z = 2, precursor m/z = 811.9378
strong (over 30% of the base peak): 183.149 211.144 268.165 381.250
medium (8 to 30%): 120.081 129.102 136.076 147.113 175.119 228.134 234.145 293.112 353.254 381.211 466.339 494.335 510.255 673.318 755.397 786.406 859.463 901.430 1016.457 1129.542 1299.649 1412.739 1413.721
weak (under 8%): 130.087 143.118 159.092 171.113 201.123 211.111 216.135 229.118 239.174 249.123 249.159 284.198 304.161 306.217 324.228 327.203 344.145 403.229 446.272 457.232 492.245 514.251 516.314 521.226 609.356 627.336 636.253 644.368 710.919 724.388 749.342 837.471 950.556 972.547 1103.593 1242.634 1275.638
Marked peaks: [(183.149, "a2"), (211.144, "b2"), (268.165, "internal PLG"), (381.250, "b4"), (353.254, "a4"), (234.145, "y2"), (1299.649, "y11"), (1129.542, "y9"), (1016.457, "y8"), (381.211, "y3"), (466.339, "a5"), (120.081, "immonium F"), (673.318, "y5"), (129.102, "y1-H2O"), (494.335, "b5"), (136.076, "immonium Y"), (147.113, "y1"), (510.255, "y4"), (755.397, "y13++"), (901.430, "y7"), (786.406, "y6"), (1412.739, "y12"), (293.112, "internal YE"), (130.087, "y1-NH3"), (344.145, "internal LDD"), (284.198, "internal LGL"), (837.471, "b8"), (324.228, "b3"), (171.113, "internal LG"), (216.135, "y2-H2O"), (492.245, "y4-H2O"), (1242.634, "y10"), (306.217, "b3-H2O"), (143.118, "internal LG-CO"), (950.556, "b9"), (201.123, "internal LD-CO"), (521.226, "internal DIYE"), (229.118, "internal LD"), (457.232, "internal LLDD")]
Candidate: LPLGLLDDIYEFSK (almost certain, 99%)
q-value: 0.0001
Measured neutral mass: 1621.861 Da
Termini: one end was not made by the enzyme
Order not shown by the fragments: none

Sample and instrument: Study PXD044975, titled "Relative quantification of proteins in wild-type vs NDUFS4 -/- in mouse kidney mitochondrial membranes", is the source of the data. Sample species: Mus musculus. The protein sample was treated with trypsin for digestion. Fragment spectra were generated by HCD and measured on Q Exactive HF.